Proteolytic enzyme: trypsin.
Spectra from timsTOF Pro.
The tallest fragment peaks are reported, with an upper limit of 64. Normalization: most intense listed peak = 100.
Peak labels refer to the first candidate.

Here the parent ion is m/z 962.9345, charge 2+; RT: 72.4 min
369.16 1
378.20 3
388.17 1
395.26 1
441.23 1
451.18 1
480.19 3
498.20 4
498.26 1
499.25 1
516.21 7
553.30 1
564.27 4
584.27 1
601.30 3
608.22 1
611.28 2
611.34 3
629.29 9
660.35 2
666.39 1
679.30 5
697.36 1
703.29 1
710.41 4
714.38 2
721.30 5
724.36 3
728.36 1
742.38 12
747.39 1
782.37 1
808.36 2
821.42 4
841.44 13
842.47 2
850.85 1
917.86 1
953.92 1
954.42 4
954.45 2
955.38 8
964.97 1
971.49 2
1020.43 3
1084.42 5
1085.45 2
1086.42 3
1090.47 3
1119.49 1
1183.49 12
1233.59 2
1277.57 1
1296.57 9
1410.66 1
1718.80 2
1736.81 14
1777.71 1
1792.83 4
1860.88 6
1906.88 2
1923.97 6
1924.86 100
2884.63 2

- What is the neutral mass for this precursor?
  1923.854 Da, which is the difference m/z − 1.00728 multiplied by 2.

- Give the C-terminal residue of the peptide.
  Lysine, i.e. K.

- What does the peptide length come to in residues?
  Residue count: 17.

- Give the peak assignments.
  y(4) 378.20, y(5) 564.27, y(6) 679.30, y(7) 808.36, y(8) 955.38, y(9) 1084.42, y(10) 1183.49, y(11) 1296.57, y(15) 1736.81, b(5) 516.21, b(6) 629.29, b(7) 742.38, b(8) 841.44, y(10)-CH4SO 1119.49, y(15)-H2O 1718.80, b(4)-H2O 369.16, b(5)-H2O 498.20, b(6)-H2O 611.28, b(7)-H2O 724.36, a(6) 601.30, a(7) 714.38, parent-H2O++ 953.92, parent-NH3++ 954.42, parent 1924.86, internal-PTEL 441.23

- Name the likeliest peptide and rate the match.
  1) MGPTELLVEM(ox)EDWSGSK | very strong, 99%

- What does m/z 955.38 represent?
  The m/z 955.38 peak is y(8), meaning the last 8 residues (MEDWSGSK), charge 1+.

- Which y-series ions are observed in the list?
  y4, y5, y6, y7, y8, y9, y10, y11 and y15.

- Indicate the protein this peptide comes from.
  Fibrinogen beta chain (fgb, A0A6P6JKQ8, Carassius auratus), residues 330 to 346; number of other genes with the same peptide: 7.